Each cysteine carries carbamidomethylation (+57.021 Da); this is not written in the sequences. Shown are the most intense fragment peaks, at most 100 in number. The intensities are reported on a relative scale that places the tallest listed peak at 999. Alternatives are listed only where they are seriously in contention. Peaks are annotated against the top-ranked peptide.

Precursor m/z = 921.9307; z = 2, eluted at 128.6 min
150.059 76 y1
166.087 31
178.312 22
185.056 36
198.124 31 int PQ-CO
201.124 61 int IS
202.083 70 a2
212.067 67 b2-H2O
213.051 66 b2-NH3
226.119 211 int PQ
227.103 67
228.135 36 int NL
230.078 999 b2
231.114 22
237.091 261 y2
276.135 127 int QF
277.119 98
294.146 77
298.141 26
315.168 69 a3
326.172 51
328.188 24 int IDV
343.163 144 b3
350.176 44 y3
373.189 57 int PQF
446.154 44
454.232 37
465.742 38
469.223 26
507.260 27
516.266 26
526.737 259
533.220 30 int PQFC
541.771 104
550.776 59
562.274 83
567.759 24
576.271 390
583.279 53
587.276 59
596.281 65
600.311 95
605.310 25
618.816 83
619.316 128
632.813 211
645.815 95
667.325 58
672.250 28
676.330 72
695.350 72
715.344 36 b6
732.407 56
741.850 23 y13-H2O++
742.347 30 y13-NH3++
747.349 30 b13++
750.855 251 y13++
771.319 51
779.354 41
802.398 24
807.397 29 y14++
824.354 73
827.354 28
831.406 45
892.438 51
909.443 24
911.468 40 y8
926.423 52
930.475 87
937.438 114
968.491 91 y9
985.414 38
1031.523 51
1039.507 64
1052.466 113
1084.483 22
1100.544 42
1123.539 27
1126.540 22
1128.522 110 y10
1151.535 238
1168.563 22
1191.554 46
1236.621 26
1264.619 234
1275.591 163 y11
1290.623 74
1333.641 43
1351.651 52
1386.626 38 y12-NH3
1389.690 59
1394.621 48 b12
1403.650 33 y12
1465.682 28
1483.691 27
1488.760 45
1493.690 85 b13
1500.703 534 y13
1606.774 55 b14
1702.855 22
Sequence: DNLPQFCGPHIDVISM
Confidence: 0.99
PTMs: only the fixed ones
Calculated mass: 1841.8440 Da
Matched intensity: 47%
Species: Homo sapiens
Cleavage: one end was not made by the enzyme
Order not fixed by the main ion series: D1-N2, P9-D12

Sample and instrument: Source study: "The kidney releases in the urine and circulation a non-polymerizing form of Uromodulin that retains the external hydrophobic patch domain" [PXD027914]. Sample species: Homo sapiens. Sample details: method: Orbitrap Fusion Lumos, chymotrypsin digest, EThcD. The sample was digested using chymotrypsin. MS/MS fragmentation: HCD.